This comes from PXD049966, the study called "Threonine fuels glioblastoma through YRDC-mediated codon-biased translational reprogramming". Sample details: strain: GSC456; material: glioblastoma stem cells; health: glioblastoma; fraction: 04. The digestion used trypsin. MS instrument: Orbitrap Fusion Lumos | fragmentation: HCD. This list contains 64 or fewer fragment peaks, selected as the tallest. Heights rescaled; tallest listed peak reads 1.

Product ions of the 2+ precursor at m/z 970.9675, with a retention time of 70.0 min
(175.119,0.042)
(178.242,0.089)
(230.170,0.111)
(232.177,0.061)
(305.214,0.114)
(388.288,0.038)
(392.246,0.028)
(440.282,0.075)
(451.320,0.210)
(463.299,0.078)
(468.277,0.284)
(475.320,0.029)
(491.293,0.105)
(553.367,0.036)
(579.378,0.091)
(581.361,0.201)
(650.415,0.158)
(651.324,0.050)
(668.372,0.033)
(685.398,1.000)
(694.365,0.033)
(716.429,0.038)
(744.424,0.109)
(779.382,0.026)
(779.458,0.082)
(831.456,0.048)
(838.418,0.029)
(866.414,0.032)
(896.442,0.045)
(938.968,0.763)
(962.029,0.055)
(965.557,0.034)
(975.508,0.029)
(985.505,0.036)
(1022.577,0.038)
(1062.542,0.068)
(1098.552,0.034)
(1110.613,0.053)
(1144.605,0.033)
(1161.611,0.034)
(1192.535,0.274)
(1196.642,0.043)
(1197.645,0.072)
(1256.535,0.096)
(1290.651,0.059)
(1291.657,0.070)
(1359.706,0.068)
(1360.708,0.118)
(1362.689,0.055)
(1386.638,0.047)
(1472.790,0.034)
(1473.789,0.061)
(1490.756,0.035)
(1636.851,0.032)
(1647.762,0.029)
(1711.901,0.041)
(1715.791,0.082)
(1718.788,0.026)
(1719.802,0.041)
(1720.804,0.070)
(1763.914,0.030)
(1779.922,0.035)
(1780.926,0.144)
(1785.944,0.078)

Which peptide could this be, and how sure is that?
[TMTpro]-WC[Carbamidomethyl]QSM[Oxidation]QDPSVNLR, almost certain

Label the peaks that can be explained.
y(1) = 175.119, cleaved tag = 305.214, a(1) = 463.299, b(1) = 491.293, b(2) = 651.324, y(6)-NH3 = 668.372, y(6) = 685.398, b(3) = 779.382, a(4) = 838.418, b(4) = 866.414, parent-CH4SO++ = 938.968, y(10)-CH4SO = 1098.552, b(7)-CH4SO = 1192.535, b(7) = 1256.535, y(12)-CH4SO = 1386.638